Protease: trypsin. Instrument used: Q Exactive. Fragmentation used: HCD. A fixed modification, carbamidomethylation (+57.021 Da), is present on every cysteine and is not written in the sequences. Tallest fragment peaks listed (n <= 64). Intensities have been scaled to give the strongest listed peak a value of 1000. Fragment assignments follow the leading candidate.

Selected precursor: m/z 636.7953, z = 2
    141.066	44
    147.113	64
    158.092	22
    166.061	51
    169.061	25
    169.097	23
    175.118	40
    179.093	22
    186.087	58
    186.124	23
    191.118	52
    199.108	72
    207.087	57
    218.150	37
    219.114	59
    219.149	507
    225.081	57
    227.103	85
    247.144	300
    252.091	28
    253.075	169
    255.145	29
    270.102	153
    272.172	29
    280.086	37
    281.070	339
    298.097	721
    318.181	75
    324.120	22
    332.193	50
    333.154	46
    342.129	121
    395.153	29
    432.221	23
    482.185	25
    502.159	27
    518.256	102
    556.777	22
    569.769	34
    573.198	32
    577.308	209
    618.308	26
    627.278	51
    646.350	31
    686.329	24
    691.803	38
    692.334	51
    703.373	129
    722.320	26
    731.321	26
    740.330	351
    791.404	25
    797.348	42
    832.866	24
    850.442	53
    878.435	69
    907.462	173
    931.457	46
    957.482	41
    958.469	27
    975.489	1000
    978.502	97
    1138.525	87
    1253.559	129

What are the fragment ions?
175.12 = y1, 272.17 = y2, 577.31 = y5, 692.33 = y6, 791.40 = y7, 878.44 = y8, 975.49 = y9, 556.78 = y10^2, 298.10 = b2, 395.15 = b3, 482.19 = b4, 158.09 = y1-NH3, 255.15 = y2-NH3, 957.48 = y9-H2O, 958.47 = y9-NH3, 280.09 = b2-H2O, 270.10 = a2

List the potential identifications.
CHPSVDGFTPR
Confidence in the match: 99%

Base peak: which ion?
m/z 975.489 is due to y9, that is, the last 9 residues (PSVDGFTPR), charge 1+.